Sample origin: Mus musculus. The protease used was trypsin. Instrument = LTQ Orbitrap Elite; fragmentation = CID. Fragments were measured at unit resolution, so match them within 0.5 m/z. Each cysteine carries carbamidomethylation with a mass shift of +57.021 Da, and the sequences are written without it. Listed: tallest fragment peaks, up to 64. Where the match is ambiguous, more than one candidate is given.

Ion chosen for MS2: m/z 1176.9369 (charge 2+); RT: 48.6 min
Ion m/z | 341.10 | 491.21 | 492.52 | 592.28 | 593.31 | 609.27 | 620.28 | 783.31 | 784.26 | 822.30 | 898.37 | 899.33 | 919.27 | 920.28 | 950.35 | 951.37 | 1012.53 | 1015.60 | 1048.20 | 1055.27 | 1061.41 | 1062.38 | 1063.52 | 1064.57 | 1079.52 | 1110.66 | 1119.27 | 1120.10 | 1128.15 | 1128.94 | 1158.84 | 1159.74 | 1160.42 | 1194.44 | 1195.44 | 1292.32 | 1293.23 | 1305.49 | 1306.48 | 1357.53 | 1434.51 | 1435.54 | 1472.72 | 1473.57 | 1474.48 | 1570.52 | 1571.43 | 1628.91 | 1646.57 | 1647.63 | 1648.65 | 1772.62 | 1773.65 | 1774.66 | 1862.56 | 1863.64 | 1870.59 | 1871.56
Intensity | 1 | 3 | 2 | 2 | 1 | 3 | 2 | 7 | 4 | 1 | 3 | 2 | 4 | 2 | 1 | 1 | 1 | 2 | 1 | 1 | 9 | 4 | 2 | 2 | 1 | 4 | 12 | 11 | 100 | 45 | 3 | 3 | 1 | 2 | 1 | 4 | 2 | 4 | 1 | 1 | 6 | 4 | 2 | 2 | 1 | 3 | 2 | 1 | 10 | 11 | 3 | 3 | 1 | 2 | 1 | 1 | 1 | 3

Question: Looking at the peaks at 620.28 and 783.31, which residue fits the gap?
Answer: Measured gap 163.03 versus residue mass 163.06: a match to tyrosine (Y).

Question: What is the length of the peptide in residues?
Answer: A total of 20 residues.

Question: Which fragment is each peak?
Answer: 491.21 y4, 620.28 y5 +E, 783.31 y6 +Y, 898.37 y7 +D, 1061.41 y8 +Y, 1305.49 y10 +ED, 1434.51 y11 +E, 1646.57 y13 +PD, 341.10 b3 +PEN, 919.27 b9, 1292.32 b12 +EED, 1570.52 b14 +YD, 1862.56 b16 +YE, 1772.62 y15-98, 1119.27 y19-18(2+), 609.27 b7-98, 950.35 b10-98, 1194.44 b12-98, 1357.53 b13-98, 1128.15 prec-98(2+), 784.26 y6 isotope, 899.33 y7 isotope, 920.28 b9 isotope, 1062.38 y8 isotope, 1195.44 b12-98 isotope, 1293.23 b12 isotope, 1306.48 y10 isotope, 1435.54 y11 isotope, 1571.43 b14 isotope, 1647.63 y13 isotope, 1773.65 y15-98 isotope, 1863.64 b16 isotope

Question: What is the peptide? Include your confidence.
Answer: PENAAGS(ph)PDEEDYDYESQEK
Estimated confidence: 0.99

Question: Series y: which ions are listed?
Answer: y4, y5, y6, y7, y8, y10, y11 and y13.